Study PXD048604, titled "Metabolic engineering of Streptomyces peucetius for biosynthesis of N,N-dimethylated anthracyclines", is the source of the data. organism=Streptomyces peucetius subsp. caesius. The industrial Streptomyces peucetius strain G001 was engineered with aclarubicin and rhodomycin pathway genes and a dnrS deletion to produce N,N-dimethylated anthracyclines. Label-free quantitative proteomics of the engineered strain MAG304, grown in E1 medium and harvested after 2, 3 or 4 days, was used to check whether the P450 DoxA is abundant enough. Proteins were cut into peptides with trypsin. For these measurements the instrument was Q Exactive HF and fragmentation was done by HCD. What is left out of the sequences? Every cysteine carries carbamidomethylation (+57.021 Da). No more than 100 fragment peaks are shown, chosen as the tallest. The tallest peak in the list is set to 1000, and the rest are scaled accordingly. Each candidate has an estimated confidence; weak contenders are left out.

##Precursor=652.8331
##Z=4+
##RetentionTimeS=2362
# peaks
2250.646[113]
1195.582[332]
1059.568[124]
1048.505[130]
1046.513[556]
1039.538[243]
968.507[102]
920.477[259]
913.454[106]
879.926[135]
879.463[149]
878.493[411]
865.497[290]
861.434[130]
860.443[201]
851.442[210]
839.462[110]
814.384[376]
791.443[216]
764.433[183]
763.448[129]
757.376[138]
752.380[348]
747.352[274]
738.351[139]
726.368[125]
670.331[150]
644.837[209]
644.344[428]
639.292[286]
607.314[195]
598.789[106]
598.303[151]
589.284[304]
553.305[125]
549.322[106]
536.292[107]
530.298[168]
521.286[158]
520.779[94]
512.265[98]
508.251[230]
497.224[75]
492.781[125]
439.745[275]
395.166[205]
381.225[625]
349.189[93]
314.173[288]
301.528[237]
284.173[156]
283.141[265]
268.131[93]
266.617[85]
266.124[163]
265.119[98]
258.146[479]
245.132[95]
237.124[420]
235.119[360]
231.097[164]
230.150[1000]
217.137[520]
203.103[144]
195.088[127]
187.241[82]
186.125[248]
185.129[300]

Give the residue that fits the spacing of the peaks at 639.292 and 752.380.
The observed gap, 113.088, agrees with the residue mass of leucine or isoleucine (L/I), 113.084.

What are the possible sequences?
LMAGHELVTEGFKPGQVGSSAMPHK
Confidence in the match: 0.99

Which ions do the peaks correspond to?
  284.173 y2 +HK
  381.225 y3 +P
  512.265 y4 +M
  670.331 y6 +SA
  757.376 y7 +S
  814.384 y8 +G
  913.454 y9 +V
  1195.582 y12 +PGQ
  598.303 y12^2+
  245.132 b2 +LM
  639.292 b6
  752.380 b7 +L
  851.442 b8 +V
  589.284 y12-18^2+
  217.137 a2
  266.124 AGH internal
  283.141 PGQ internal
  395.166 AGHE internal